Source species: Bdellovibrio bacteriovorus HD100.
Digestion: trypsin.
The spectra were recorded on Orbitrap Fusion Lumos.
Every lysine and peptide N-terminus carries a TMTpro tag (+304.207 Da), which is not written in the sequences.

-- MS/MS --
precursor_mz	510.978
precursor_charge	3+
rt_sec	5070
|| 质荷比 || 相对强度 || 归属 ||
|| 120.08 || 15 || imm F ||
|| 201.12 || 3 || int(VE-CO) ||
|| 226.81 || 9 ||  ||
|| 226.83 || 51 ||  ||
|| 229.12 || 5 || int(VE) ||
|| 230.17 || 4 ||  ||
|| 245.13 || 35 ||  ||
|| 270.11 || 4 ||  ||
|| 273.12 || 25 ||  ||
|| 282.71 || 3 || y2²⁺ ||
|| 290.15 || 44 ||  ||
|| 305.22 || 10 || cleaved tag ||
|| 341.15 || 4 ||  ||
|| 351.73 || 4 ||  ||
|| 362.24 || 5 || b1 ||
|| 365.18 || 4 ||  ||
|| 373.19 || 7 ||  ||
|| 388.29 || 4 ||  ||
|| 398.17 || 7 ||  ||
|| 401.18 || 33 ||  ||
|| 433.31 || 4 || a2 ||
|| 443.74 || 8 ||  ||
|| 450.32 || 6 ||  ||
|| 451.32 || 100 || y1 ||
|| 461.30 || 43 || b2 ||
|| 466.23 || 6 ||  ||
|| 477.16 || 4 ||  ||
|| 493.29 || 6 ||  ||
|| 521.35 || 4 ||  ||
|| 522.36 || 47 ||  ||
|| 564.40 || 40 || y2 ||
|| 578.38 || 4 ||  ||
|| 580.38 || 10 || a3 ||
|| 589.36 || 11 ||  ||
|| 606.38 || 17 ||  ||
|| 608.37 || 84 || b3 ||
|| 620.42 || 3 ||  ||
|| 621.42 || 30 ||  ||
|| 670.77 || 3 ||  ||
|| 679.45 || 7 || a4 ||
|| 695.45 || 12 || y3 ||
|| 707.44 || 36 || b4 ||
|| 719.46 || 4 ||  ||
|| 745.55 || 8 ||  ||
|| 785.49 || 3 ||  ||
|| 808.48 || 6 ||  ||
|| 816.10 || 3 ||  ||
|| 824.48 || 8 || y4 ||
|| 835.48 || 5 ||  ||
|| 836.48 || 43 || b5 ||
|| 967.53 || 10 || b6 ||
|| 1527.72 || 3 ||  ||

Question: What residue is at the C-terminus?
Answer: Lysine, K.

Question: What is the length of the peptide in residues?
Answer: 8 residues long.

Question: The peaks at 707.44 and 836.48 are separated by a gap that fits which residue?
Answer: Spacing 129.04 -> glutamate (E), residue mass 129.04.

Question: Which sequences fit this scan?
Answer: GVFVEMLK (near certain)